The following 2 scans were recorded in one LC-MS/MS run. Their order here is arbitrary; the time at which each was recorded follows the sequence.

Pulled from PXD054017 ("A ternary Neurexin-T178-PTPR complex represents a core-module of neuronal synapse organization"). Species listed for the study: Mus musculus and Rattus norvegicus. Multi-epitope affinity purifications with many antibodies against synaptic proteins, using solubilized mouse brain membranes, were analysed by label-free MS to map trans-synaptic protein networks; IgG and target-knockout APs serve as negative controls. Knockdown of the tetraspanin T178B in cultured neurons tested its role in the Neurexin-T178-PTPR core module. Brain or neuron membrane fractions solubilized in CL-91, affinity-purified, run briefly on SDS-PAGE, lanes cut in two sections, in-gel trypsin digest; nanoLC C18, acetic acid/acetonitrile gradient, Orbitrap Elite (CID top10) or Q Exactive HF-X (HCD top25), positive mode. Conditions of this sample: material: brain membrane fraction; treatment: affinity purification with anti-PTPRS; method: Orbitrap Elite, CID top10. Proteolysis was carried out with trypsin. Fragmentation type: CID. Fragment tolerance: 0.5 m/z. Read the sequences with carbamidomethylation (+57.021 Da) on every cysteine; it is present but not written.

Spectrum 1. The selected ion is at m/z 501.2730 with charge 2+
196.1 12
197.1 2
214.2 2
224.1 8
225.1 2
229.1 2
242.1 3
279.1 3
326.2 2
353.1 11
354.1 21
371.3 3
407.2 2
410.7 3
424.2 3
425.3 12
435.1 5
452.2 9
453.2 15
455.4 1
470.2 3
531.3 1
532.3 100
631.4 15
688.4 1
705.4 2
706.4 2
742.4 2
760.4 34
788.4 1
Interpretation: QLEVPRPY (near certain, 99%)
Peak assignments: 532.3 -> y4+, 760.4 -> y6+, 354.1 -> b3-NH3+, 631.4 -> y5+, 453.2 -> b4-NH3+, 353.1 -> b3-H2O+, 452.2 -> b4-H2O+, 224.1 -> b2-H2O+, 435.1 -> y3+, 279.1 -> y2+, 410.7 -> b7++, 470.2 -> b4+, 242.1 -> b2+, 371.3 -> b3+, 742.4 -> y6-H2O+, 706.4 -> b6-NH3+, 705.4 -> b6-H2O+, 214.2 -> a2+
Recorded at 46.8 min

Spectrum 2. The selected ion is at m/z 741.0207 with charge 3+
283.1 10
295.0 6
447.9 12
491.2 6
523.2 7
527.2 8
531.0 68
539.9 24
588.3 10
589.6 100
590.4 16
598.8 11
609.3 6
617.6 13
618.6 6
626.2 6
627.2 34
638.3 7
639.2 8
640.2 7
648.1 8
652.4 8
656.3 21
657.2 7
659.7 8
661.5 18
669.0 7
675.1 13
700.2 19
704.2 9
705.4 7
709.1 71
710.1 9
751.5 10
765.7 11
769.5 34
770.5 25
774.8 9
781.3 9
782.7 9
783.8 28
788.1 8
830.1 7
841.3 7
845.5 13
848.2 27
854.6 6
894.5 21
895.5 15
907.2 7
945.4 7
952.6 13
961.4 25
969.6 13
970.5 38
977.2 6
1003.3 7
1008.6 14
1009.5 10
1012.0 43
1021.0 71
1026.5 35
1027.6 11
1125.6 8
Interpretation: HNVDDSLLTTVGSLLEDETY (near certain, 99%)
Peak assignments: 589.6 -> b11-H2O++, 1021.0 -> b19++, 1026.5 -> y9+, 627.2 -> b12++, 769.5 -> y6+, 783.8 -> b15++, 848.2 -> b16++, 539.9 -> b10-H2O++, 894.5 -> b8+, 656.3 -> y5+, 661.5 -> b13-H2O++, 895.5 -> b8+ 13C, 1008.6 -> y9-H2O+, 969.6 -> y8+, 447.9 -> b8++, 598.8 -> b11++, 1027.6 -> y9+ 13C, 283.1 -> y2+, 1009.5 -> y9-H2O+ 13C, 751.5 -> y6-H2O+, 781.3 -> b7+, 527.2 -> y4+, 1125.6 -> y10+, 638.3 -> y5-H2O+, 657.2 -> y5+ 13C
Recorded at 74.4 min